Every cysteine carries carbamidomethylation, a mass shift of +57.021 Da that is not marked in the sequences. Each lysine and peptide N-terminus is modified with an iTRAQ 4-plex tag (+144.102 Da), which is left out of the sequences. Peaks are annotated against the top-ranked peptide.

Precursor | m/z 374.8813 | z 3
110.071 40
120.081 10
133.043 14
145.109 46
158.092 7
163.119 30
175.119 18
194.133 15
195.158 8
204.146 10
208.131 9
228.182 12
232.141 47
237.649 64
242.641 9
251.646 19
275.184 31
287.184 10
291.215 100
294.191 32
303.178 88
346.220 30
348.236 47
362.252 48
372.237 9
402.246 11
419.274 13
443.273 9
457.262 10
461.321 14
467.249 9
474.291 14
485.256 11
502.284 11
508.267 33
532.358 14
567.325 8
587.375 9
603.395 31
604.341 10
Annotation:
- y1 +K, 291.215
- y2 +G, 348.236
- y3 +C, 508.267
- b2++ +RN, 208.131
- b3 +S, 502.284
- b3++, 251.646
- b3-NH3, 485.256
- b3-H2O++, 242.641
- a3, 474.291
- immonium C(cam), 133.043
- cleaved tag, 145.109
Leading candidate: RNSLCGK
Confidence in the match: strong
Modified residues: only the fixed ones
Molecular formula: C40[13C]6H83N15[15N]2O13S
Intensity explained: 33%
Bond coverage: 5 of 6
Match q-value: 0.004
Neutral mass: 1121.622 Da
Cleavage: one end was not made by the enzyme
Order taken from the database: R1-N2

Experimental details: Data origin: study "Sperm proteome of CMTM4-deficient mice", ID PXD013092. Material from Mus musculus was analysed. Sample conditions: material: sperm; itraq mix: Cmtm4 knockout and wild type. Proteolysis was carried out with trypsin. The instrument used was Q Exactive.